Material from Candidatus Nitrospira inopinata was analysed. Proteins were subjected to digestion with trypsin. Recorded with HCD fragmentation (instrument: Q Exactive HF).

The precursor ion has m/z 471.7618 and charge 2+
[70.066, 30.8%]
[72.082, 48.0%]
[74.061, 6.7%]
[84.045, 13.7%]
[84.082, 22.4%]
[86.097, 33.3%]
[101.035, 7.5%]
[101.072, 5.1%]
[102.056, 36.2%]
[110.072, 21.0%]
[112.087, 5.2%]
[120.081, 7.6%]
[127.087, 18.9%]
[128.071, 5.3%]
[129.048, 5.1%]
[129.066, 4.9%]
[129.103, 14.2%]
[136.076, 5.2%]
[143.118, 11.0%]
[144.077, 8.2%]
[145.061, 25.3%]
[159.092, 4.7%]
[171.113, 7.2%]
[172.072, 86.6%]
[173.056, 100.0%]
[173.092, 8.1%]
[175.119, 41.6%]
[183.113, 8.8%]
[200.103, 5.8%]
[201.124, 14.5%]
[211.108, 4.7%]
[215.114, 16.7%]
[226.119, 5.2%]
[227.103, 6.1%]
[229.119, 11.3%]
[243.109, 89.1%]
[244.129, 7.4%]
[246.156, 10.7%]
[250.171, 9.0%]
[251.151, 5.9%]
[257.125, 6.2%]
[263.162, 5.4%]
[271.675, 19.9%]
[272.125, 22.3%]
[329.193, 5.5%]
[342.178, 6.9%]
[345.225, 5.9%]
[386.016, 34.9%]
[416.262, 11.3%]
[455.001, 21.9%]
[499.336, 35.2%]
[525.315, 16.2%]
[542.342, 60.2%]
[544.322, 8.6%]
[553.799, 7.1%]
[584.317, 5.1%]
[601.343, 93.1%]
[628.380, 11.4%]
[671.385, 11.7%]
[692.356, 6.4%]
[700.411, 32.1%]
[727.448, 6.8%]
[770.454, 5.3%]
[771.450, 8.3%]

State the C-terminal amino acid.
It is arginine (R).

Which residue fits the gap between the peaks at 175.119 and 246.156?
The two peaks differ by 71.037; this matches alanine (A), residue mass 71.037.

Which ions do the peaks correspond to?
601.343: y6
243.109: b3
172.072: b2
72.082: imm V
175.119: y1
700.411: y7
215.114: a3
84.045: imm Q-NH3
416.262: y4
246.156: y2
544.322: y5
771.450: y8
144.077: a2
101.035: b1
342.178: b4
257.125: internal-GQA
345.225: y3
112.087: imm R-NH3
101.072: imm Q
584.317: y6-NH3

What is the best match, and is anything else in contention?
[Carbamyl]-GAAVGQAVAR (confidence 85%)

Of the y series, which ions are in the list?
y1, y2, y3, y4, y5, y6, y7 and y8.

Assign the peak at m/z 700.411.
For m/z 700.411, the assignment is y7: the last 7 residues (VGQAVAR), charge 1+.